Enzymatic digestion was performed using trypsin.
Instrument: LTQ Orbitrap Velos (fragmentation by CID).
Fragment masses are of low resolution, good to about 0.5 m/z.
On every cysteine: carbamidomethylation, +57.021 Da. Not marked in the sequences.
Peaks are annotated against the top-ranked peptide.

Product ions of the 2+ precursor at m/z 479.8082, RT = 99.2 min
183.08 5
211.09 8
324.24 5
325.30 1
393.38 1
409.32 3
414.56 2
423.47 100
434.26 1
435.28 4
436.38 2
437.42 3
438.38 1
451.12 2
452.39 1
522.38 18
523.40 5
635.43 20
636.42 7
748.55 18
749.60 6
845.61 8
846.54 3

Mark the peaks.
435.28: y3 +FLR
522.38: y4 +S
635.43: y5 +L
748.55: y6 +L
845.61: y7 +P
423.47: y7 2+
211.09: b2 +IP
324.24: b3 +L
437.42: b4 +L
183.08: a2
409.32: a4
523.40: y4 13C
636.42: y5 13C
749.60: y6 13C
846.54: y7 13C

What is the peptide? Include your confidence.
IPLLSFLR (very strong, 99%)

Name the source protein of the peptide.
DNA-directed RNA polymerase subunit beta (rpoB, Q5ZZS1, Mesomycoplasma hyopneumoniae), residues 203 to 210.

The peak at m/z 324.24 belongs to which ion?
Assignment for m/z 324.24: b3, i.e. the first 3 residues (IPL), charge 1+.

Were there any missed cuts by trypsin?
None were missed.